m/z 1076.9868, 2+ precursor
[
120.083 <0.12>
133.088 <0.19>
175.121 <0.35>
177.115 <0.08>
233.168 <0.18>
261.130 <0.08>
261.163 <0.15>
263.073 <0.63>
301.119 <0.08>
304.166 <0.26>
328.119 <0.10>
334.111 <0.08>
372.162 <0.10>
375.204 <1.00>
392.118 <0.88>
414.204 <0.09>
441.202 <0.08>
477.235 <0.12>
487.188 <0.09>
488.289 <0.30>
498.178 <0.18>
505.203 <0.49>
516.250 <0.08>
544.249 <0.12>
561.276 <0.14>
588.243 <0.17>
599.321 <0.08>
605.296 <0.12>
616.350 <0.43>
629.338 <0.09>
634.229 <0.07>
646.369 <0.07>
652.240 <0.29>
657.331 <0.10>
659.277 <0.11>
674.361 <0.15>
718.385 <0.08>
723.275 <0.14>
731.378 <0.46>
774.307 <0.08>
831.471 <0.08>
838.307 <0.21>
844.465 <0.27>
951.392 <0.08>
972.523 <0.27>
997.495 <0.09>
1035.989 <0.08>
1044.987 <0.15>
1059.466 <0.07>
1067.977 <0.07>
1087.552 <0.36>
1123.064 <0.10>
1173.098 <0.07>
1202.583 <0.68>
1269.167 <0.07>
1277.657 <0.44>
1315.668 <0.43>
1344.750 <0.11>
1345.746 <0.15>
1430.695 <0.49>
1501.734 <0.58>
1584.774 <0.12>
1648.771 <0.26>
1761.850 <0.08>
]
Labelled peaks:
y1 +R: 175.121
y2 +E: 304.166
y3 +A: 375.204
y4 +I: 488.289
y5 +Q: 616.350
y6 +D: 731.378
y7 +L: 844.465
y8 +Q: 972.523
y9 +D: 1087.552
y10 +D: 1202.583
y11 +L: 1315.668
y12 +D: 1430.695
y13 +A: 1501.734
y14 +M(ox): 1648.771
y15 +L: 1761.850
b2 +M(ox)D: 263.073
b3 +E: 392.118
b4 +L: 505.203
b5 +M(ox): 652.240
b6 +A: 723.275
b7 +D: 838.307
b8 +L: 951.392
y5-NH3: 599.321
y14-CH4SO: 1584.774
b3-CH4SO: 328.119
b4-CH4SO: 441.202
b4-H2O: 487.188
b5-CH4SO: 588.243
b5-H2O: 634.229
b6-CH4SO: 659.277
b7-CH4SO: 774.307
parent-CH4SO^2: 1044.987
parent-H2O^2: 1067.977
int LM(ox): 261.130
int M(ox)AD: 334.111
Peptide matches:
#1 M(ox)DELM(ox)ADLDDQLDQIAER (confidence 0.99)
Molecular formula: C86H141N23O37S2
Monoisotopic mass: 2151.9300 Da
Precursor mass error: +13.5 ppm
Backbone bonds with an ion: 16 of 17
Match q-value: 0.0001
Observed mass: 2151.959 Da

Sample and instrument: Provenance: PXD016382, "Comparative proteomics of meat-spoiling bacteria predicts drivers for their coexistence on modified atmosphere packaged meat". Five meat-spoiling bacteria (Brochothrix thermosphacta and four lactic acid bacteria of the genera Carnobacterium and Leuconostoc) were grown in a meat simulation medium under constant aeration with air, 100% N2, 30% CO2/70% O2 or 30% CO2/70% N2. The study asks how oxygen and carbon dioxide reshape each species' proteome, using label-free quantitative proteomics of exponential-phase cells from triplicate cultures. The peptides come from proteins digested with trypsin. Acquisition details: instrument Q Exactive HF-X, fragmentation HCD.